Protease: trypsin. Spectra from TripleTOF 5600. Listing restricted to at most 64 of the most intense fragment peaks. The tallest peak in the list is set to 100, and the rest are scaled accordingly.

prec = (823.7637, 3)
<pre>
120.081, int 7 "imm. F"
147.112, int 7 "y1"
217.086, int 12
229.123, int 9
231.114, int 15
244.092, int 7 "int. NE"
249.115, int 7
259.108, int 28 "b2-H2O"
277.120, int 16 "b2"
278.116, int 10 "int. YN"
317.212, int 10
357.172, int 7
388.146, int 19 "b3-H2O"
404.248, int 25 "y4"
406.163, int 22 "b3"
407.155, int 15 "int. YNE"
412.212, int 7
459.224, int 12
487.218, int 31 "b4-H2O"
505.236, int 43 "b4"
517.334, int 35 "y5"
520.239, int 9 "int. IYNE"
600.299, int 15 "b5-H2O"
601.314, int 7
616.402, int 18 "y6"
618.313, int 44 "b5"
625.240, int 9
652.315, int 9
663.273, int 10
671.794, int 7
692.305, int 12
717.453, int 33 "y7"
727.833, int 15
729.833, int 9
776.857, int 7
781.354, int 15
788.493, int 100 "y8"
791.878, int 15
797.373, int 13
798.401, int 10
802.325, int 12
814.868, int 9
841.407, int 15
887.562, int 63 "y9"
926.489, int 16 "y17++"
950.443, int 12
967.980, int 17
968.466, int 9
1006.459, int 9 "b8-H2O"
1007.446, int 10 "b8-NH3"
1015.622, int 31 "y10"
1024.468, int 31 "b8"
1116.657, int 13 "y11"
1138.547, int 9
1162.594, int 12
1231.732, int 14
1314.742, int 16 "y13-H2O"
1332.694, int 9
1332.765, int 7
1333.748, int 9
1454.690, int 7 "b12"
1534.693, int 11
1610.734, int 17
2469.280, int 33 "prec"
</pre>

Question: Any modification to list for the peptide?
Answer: Negative.

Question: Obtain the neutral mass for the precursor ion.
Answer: M = (m/z − 1.00728) × 3 = 2468.269 Da.

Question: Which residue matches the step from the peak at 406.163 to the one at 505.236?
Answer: Peak-to-peak difference 99.073; matches valine (V), residue mass 99.068.

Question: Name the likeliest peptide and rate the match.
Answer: EFEVIYNELTDTQVATVISAVK (prob. 0.99)

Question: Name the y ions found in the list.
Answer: y1, y4, y5, y6, y7, y8, y9, y10, y11 and y17.